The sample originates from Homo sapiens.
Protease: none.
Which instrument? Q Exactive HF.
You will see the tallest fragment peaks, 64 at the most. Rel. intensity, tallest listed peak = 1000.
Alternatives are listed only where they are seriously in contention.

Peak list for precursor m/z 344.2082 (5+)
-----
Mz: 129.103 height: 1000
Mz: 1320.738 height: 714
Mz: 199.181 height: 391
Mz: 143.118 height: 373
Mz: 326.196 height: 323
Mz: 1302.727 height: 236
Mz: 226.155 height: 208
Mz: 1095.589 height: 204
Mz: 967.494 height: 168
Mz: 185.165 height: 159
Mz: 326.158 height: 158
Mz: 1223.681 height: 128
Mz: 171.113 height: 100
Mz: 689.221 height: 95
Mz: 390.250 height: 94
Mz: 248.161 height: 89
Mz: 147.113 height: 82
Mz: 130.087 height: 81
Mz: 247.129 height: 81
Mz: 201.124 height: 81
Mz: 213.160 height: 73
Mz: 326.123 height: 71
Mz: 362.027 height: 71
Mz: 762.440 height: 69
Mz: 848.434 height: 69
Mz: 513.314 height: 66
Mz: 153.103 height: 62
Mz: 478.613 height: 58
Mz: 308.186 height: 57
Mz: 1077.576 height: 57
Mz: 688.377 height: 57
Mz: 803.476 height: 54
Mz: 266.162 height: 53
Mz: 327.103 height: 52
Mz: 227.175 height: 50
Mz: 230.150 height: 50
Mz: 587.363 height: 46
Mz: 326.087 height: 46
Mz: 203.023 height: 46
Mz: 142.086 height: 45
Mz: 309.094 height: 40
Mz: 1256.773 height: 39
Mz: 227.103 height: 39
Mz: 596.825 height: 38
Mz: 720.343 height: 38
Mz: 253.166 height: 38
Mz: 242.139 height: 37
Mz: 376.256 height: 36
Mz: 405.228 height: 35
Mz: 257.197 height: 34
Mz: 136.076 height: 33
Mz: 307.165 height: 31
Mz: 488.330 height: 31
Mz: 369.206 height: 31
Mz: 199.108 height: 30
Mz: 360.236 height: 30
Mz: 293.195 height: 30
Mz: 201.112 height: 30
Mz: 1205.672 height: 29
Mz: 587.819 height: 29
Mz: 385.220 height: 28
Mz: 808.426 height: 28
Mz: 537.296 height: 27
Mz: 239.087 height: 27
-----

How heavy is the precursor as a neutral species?
Computed: 1716.005 Da. Method: (m/z − 1.00728) × 5.

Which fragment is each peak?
[(147.113, "y1 +K"), (248.161, "y2 +T"), (376.256, "y3 +K"), (513.314, "y4 +H"), (369.206, "y6(2+) +SH"), (967.494, "y8 +TE"), (1095.589, "y9 +K"), (1223.681, "y10 +K"), (1320.738, "y11 +P"), (478.613, "y12(3+) +L"), (171.113, "b2 +AV"), (129.103, "y1-H2O"), (130.087, "y1-NH3"), (230.150, "y2-H2O"), (848.434, "y7-H2O"), (1077.576, "y9-H2O"), (1205.672, "y10-H2O"), (1302.727, "y11-H2O"), (153.103, "b2-H2O"), (143.118, "a2")]

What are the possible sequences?
- AVLLPKKTESHHKTK (firm)

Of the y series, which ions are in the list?
y1, y2, y3, y4, y6, y8, y9, y10, y11 and y12.

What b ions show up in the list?
b2.

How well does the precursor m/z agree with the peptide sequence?
Compared with the calculated m/z (344.2082), the error amounts to 0.0 ppm.

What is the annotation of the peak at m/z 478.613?
That peak, m/z 478.613, is y12(3+): the last 12 residues (LPKKTESHHKTK), charge 3+.